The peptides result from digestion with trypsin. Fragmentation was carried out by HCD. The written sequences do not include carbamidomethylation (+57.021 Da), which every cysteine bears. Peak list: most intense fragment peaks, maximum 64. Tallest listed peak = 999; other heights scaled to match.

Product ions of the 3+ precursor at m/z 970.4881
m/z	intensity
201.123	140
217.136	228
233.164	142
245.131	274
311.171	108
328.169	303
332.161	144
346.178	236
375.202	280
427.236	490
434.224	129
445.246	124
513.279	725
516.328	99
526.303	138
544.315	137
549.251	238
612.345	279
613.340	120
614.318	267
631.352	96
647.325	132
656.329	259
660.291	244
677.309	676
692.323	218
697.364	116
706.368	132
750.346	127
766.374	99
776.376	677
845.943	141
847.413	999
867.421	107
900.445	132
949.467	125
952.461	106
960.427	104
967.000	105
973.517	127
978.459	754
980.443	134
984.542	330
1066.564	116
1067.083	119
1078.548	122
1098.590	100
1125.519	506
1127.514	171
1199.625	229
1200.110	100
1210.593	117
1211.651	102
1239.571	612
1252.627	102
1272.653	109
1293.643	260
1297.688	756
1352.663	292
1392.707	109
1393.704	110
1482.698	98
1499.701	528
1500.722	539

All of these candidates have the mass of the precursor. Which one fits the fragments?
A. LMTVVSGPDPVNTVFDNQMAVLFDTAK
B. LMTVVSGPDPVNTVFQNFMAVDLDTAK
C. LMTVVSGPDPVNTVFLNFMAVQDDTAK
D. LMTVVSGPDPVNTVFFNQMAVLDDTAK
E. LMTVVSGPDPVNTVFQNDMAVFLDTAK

Candidate C, LMTVVSGPDPVNTVFLNFMAVQDDTAK. Matched fragment ions of the b and y series: 10 for A, 10 for B, 16 for C, 11 for D and 10 for E.

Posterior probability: 99%
Peak labels: 847.413 y8 | 978.459 y9 | 776.376 y7 | 677.309 y6 | 1239.571 y11 | 1499.701 y13 | 1125.519 y10 | 427.236 b4-H2O | 328.169 b3-H2O | 1352.663 y12 | 375.202 int FLN | 245.131 b2 | 1293.643 b13-H2O | 660.291 y6-NH3 | 549.251 y5 | 346.178 b3 | 217.136 a2 | 332.161 int MTV | 201.123 y2-NH3 | 526.303 b5-H2O | 544.315 b5 | 900.445 b9 | 434.224 y4 | 445.246 b4 | 1078.548 b11-H2O | 613.340 b6-H2O | 1393.704 b14-NH3 | 1392.707 b14-H2O | 311.171 int PVN | 1482.698 y13-NH3 | 631.352 b6